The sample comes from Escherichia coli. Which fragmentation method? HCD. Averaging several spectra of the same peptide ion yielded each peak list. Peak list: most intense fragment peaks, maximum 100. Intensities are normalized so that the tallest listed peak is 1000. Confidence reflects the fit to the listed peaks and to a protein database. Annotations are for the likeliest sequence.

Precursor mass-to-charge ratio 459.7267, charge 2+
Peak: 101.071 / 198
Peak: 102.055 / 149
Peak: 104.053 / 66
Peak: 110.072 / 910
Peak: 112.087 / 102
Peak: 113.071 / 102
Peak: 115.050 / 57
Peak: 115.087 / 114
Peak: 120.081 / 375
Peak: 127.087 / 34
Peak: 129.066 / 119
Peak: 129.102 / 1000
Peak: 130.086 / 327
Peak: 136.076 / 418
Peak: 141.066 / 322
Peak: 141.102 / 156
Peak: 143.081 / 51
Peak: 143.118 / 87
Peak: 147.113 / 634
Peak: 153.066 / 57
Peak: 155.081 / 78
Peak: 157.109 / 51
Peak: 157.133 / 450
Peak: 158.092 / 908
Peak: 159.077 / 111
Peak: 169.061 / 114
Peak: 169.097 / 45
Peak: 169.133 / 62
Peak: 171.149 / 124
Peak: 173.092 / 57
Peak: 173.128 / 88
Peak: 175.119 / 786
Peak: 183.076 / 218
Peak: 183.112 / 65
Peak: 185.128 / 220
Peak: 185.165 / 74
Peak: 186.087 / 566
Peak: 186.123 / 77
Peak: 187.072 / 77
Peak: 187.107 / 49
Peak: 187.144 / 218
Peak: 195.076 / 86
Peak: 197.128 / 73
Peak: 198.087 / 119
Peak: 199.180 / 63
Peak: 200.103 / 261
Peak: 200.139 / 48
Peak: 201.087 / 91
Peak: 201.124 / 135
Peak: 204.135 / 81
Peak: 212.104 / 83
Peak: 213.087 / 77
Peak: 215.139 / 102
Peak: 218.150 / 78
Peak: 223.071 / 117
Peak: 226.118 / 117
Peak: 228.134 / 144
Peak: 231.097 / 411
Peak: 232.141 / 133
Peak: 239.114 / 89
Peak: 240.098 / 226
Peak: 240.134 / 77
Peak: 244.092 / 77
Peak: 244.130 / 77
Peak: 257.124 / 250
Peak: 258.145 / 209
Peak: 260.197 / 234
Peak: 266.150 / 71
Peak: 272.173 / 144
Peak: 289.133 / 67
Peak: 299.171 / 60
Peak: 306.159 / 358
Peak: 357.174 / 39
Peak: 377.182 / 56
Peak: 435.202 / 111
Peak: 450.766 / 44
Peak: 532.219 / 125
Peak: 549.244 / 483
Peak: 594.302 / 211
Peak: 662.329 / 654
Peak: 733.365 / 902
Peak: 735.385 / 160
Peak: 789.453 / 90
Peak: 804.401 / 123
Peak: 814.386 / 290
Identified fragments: 102.055 E immonium; 104.053 M immonium; 112.087 R-NH3 immonium; 157.109 y1-H2O; 158.092 a2; 169.061 b2-NH3; 175.119 y1; 186.087 b2; 239.114 b3-H2O; 240.098 b3-NH3; 257.124 b3; 289.133 y2-NH3; 299.171 ALN internal; 306.159 y2; 357.174 LNE internal; 435.202 y3; 532.219 y4-NH3; 549.244 y4; 662.329 y5; 733.365 y6; 804.401 y7
Candidate peptides:
#1 NAALNEMR: 0.99
PTMs: none
Calculated mass: 917.4389 Da
Matched intensity: 36%
Cleavages seen: 7 of 7